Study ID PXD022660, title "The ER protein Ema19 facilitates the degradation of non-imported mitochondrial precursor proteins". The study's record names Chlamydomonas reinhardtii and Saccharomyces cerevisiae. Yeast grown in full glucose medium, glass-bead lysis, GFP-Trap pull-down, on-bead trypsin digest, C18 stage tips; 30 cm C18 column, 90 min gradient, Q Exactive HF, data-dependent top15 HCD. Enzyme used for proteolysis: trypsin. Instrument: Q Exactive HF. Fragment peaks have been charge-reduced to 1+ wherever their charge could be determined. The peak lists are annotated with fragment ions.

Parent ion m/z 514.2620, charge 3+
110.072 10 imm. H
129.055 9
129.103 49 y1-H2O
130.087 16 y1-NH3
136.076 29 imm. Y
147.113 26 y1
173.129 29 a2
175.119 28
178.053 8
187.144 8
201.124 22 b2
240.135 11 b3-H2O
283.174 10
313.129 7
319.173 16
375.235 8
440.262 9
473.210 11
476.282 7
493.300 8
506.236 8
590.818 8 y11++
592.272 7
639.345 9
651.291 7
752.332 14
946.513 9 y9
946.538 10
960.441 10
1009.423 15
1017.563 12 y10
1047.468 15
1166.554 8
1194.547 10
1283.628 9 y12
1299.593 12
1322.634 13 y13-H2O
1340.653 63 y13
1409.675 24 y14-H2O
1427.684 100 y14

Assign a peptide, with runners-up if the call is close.
#1 LSGCYAPRPSAGPHK	firm, 99%